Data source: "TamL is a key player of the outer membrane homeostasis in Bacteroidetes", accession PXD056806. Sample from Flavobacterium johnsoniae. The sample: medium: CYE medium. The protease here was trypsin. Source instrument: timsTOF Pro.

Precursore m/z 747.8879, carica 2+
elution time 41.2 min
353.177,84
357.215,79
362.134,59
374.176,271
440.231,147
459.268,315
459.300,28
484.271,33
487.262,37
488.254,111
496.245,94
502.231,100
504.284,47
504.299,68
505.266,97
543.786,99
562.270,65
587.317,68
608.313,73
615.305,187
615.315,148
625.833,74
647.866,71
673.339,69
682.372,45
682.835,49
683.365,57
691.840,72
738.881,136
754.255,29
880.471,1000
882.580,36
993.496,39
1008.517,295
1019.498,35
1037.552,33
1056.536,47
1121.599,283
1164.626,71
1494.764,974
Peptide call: IMEIQPTELHQR (confident)
Modifications: none; Chemical formula: C64H107N19O20S; Calculated monoisotopic mass: 1493.7660 Da; Cleavages seen: 6 of 11; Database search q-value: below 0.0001; Protein match: Fructose-1,6-bisphosphatase class 1 (fbp, A5FMJ5); Protein positions: 302-313; Protein's organism: Flavobacterium johnsoniae; Order not fixed by the main ion series: I1-M2, P6-T7, E8-L9, H10-R12
Fragment ions:
353.177,84 none
357.215,79 none
362.134,59 none
374.176,271 b3
440.231,147 y3
459.268,315 a4
459.300,28 none
484.271,33 none
487.262,37 b4
488.254,111 none
496.245,94 y8-NH3²⁺
502.231,100 internal MEIQ
504.284,47 none
504.299,68 none
505.266,97 none
543.786,99 none
562.270,65 none
587.317,68 none
608.313,73 none
615.305,187 none
615.315,148 b5
625.833,74 y10²⁺
647.866,71 none
673.339,69 none
682.372,45 y5
682.835,49 y11-NH3²⁺
683.365,57 none
691.840,72 none
738.881,136 precursor-H2O²⁺
754.255,29 none
880.471,1000 y7
882.580,36 none
993.496,39 none
1008.517,295 y8
1019.498,35 none
1037.552,33 b9-H2O
1056.536,47 none
1121.599,283 y9
1164.626,71 none
1494.764,974 none